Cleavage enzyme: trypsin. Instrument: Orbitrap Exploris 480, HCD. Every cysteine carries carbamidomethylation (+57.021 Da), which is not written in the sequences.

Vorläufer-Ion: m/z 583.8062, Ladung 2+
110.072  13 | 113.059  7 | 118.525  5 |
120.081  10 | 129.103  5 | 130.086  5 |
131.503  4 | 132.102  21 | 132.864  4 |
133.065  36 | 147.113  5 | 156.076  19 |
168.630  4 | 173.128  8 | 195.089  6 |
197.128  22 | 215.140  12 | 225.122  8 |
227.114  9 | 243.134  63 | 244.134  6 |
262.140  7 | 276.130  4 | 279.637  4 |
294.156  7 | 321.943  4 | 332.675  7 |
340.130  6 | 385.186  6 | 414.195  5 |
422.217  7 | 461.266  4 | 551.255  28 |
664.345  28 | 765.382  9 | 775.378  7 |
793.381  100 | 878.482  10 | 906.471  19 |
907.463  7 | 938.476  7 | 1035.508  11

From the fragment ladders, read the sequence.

Precursor m/z 583.8062, charge 2+, neutral mass 1165.598 Da.

b fragments, read from the N-terminus, starting with one proton (1.007):
b2 195.089: +194.082 = perhaps G + H (order unknown)
b3 294.156: +99.067 = V
b4 422.217: +128.061 = Q
b5 551.255: +129.038 = E
b6 664.345: +113.090 = L/I
b7 793.381: +129.036 = E
b8 906.471: +113.090 = L/I
b9 1035.508: +129.037 = E
Step from the final b ion to the whole peptide (MH+ - H2O): 113.09 = L/I

The steps fix [194.082 Da]VQELELEL, where a mass stands for residues that they leave open. Read L as L or I.

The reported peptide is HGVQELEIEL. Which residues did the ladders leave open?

HG accounts for the 194.082 gap (calc. 194.080).
Its calculated mass is 1165.598 Da, and the precursor gives 1165.598.

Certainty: secure, 99%
Identified fragments:
immonium H	110.072
y1	132.102
b2	195.089
y2-H2O	243.134
b5++	276.130
b3	294.156
b6++	332.675
b4	422.217
b5	551.255
b6	664.345
b7-H2O	775.378
b7	793.381
b8	906.471
b9	1035.508